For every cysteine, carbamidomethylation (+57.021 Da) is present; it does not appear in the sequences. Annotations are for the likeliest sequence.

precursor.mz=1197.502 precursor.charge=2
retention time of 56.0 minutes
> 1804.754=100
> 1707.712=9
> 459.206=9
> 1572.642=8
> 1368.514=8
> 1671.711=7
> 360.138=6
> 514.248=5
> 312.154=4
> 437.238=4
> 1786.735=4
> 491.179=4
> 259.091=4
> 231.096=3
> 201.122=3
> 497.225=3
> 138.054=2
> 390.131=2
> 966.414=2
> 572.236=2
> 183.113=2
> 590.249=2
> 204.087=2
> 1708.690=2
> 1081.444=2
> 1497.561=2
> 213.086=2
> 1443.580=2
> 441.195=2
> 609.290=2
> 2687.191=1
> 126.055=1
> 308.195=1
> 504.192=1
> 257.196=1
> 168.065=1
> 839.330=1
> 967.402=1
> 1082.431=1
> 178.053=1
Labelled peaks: 966.414 y8, 1081.444 y9, 1368.514 y12, 1497.561 y13, 1707.712 y15, 1804.754 y16, 201.122 b2, 459.206 b4, 590.249 b5, 1786.735 y16-H2O, 183.113 b2-H2O, 312.154 b3-H2O, 441.195 b4-H2O, 572.236 b5-H2O, 213.086 int. TE-H2O, 231.096 int. TE, 259.091 int. EE, 308.195 int. PPL, 360.138 int. TEE, 390.131 int. EEM, 437.238 int. PPLE, 491.179 int. TEEM, 609.290 int. PPLEGD
Likeliest peptide: VTEEMPPLEGDDDTSRMEEVD, probability 90%
Calculated mass: 2392.9887 Da; Matched intensity: 81%; Backbone bonds with an ion: 8 of 20; Species: Mus musculus; Observed mass: 2392.989 Da

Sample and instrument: In terms of species, the sample is from Mus musculus. Undigested sample; no protease applied. Measurements were performed with Q Exactive as the instrument.